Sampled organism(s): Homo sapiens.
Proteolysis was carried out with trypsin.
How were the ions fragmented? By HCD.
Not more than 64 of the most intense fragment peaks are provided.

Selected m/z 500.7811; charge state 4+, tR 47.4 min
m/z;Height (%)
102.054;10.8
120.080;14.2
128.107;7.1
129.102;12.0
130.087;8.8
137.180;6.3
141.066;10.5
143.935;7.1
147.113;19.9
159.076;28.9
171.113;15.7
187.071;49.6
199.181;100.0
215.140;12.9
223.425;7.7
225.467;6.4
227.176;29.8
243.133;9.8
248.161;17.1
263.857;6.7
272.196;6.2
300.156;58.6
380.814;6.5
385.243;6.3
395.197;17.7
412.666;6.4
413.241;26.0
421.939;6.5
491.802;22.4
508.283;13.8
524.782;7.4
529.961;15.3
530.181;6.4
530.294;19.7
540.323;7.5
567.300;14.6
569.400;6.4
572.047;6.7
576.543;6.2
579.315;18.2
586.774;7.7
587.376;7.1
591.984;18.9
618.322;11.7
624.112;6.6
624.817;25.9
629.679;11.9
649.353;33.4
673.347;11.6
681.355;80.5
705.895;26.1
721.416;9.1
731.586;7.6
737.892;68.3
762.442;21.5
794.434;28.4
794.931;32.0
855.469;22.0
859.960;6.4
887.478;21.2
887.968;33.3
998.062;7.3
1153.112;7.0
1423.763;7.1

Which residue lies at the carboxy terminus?
The residue is lysine (K).

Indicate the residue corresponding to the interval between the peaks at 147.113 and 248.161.
A difference of 101.048 is observed; it matches threonine (T), residue mass 101.048.

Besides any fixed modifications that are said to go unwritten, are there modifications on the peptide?
The answer is yes: oxidation on M15.

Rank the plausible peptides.
- LLGELILDRHNFAIM[+15.9949]TK [very strong]

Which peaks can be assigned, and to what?
147.113  y1
248.161  y2
395.197  y3
508.283  y4
579.315  y5
567.300  y9++
624.817  y10++
681.355  y11++
737.892  y12++
794.434  y13++
529.961  y13+++
887.478  y15++
591.984  y15+++
629.679  y16+++
227.176  b2
413.241  b4
129.102  y1-H2O
130.087  y1-NH3
649.353  y11-CH4SO++
705.895  y12-CH4SO++
762.442  y13-CH4SO++
855.469  y15-CH4SO++
199.181  a2
385.243  a4
159.076  internal GE-CO
171.113  internal LG
187.071  internal GE
215.140  internal EL-CO
243.133  internal EL
300.156  internal LGE
102.054  imm E
120.080  imm F
530.294  y13+++ iso1
794.931  y13++ iso1

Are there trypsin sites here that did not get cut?
The sequence shows 1: after R9.

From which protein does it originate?
Calcium-binding protein 39-like (CAB39L, Q9H9S4), residues 231 to 247.

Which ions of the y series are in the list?
y1, y2, y3, y4, y5, y9, y10, y11, y12, y13, y15 and y16.

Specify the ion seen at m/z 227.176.
You are looking at b2 at m/z 227.176, which corresponds to the first 2 residues (LL), charge 1+.